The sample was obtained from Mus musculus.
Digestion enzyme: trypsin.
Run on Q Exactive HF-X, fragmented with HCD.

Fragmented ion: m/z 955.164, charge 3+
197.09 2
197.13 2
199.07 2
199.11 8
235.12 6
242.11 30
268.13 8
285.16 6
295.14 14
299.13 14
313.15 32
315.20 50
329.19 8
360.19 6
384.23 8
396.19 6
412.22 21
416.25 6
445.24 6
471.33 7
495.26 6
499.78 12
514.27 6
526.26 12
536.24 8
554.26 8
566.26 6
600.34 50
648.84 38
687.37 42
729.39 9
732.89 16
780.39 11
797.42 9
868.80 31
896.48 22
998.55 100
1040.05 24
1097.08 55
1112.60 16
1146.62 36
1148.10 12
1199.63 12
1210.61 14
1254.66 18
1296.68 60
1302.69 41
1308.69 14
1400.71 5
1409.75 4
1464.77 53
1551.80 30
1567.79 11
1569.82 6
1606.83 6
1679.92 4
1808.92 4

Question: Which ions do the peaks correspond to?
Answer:
315.20,y3
416.25,y4
600.34,y6
687.37,y7
998.55,y10
499.78,y10++
1112.60,y11
1199.63,y12
1296.68,y13
648.84,y13++
1464.77,y15
732.89,y15++
1551.80,y16
1679.92,y17
1040.05,y22++
1097.08,y23++
1146.62,y24++
1302.69,y27++
868.80,y27+++
1567.79,b17
242.11,b3-H2O
554.26,b6-H2O
199.11,internal-TP
285.16,internal-NGI
295.14,internal-PSQ-H2O
299.13,internal-PSN
313.15,internal-PSQ
396.19,internal-PSNP
412.22,internal-PSQV
526.26,internal-PSQVN

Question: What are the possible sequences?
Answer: ASTPSQVNGITGAKSPAPSNPTLSPSTPAK
Confidence: 0.99